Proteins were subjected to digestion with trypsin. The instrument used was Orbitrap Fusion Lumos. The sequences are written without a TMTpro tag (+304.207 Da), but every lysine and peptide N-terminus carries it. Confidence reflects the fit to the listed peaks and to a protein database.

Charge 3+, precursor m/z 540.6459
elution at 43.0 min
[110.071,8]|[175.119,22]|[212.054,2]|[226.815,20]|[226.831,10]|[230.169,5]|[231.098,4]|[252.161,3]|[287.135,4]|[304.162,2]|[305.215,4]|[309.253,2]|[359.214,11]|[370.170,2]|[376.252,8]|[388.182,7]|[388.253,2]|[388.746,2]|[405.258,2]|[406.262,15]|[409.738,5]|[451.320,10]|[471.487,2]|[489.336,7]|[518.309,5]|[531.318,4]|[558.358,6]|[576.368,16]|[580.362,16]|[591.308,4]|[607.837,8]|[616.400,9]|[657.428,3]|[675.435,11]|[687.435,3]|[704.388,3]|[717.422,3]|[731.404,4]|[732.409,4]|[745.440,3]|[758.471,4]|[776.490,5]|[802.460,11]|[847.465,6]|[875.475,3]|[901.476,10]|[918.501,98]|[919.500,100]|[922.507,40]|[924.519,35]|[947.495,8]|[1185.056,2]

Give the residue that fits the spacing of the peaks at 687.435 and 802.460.
Peak-to-peak difference 115.025; matches aspartate (D), residue mass 115.027.

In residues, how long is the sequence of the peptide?
It contains 9 residues.

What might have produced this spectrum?
  TPLADTHEK, probability 99%

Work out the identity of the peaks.
  451.320 y_1+
  580.362 y_2+
  717.422 y_3+
  359.214 y_3++
  409.738 y_4++
  607.837 y_8++
  406.262 b_1+
  616.400 b_3+
  687.435 b_4+
  802.460 b_5+
  110.071 imm H
  305.215 intact tag
Further peaks fit a co-eluting peptide: AISVTER (2+), giving y_1+ 175.119, y_2+ 304.162, b_2+ 489.336, b_3+ 576.368, y_5+ 591.308, b_4+ 675.435, y_6+ 704.388